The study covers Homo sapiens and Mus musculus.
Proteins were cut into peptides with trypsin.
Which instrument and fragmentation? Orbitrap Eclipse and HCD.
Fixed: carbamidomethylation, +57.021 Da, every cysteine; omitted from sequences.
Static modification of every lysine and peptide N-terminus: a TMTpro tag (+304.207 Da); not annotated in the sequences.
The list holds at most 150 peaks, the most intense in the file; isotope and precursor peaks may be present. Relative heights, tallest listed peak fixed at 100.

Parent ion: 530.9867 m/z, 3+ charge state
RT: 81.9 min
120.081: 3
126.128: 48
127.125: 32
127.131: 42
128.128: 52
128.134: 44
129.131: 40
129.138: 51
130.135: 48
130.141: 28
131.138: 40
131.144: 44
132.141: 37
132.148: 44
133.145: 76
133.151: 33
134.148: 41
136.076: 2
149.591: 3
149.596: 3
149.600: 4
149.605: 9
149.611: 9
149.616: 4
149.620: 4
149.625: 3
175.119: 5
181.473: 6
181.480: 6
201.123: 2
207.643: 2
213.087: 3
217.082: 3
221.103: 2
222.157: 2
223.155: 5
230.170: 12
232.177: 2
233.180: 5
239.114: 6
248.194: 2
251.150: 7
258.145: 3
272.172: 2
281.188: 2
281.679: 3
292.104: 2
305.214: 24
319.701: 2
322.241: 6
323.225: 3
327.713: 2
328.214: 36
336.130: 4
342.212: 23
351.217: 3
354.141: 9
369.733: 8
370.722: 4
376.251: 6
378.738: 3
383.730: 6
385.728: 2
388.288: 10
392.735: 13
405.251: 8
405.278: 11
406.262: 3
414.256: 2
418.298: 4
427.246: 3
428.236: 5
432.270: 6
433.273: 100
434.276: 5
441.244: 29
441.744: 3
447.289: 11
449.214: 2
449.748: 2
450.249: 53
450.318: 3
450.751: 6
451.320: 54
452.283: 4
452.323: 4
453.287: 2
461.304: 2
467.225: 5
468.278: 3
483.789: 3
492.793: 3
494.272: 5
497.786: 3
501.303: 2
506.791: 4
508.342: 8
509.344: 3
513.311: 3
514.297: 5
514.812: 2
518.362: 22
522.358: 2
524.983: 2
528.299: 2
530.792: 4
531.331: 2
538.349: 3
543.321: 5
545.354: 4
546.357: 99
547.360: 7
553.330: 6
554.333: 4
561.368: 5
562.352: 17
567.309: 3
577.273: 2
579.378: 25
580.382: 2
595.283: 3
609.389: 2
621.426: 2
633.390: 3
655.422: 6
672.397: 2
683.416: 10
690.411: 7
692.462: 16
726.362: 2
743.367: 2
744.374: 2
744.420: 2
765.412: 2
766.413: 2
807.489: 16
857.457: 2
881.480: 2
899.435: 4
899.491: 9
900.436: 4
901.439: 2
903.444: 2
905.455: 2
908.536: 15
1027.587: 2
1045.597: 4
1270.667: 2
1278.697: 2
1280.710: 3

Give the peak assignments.
451.320 is y1, 579.378 is y2, 692.462 is y3, 807.489 is y4, 908.536 is y5, 1045.597 is y6, 433.273 is b1, 546.357 is b2, 683.416 is b3, 342.212 is b3(2+), 392.735 is b4(2+), 899.491 is b5, 450.249 is b5(2+), 506.791 is b6(2+), 561.368 is y2-18, 562.352 is y2-17, 281.679 is y2-17(2+), 1027.587 is y6-18, 514.297 is y6-18(2+), 383.730 is b4-18(2+), 881.480 is b5-18, 441.244 is b5-18(2+), 497.786 is b6-18(2+), 405.278 is a1, 518.362 is a2, 655.422 is a3, 524.983 is p-18(3+), 217.082 is internal TD, 221.103 is internal HT-18, 223.155 is internal LH-28, 239.114 is internal HT, 251.150 is internal LH, 336.130 is internal HTD-18, 354.141 is internal HTD, 467.225 is internal LHTD, 305.214 is cleaved tag, 126.128 is reporter ion, 127.125 is reporter ion, 127.131 is reporter ion, 128.128 is reporter ion, 128.134 is reporter ion, 129.131 is reporter ion, 129.138 is reporter ion, 130.135 is reporter ion, 130.141 is reporter ion, 131.138 is reporter ion, 131.144 is reporter ion, 132.141 is reporter ion, 132.148 is reporter ion, 133.145 is reporter ion, 133.151 is reporter ion, 134.148 is reporter ion, 434.276 is b1 M+1, 441.744 is b5-18(2+) M+1, 450.751 is b5(2+) M+1, 452.323 is y1 M+1, 547.360 is b2 M+1, 580.382 is y2 M+1

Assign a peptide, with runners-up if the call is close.
1. QLHTDLQK: 99%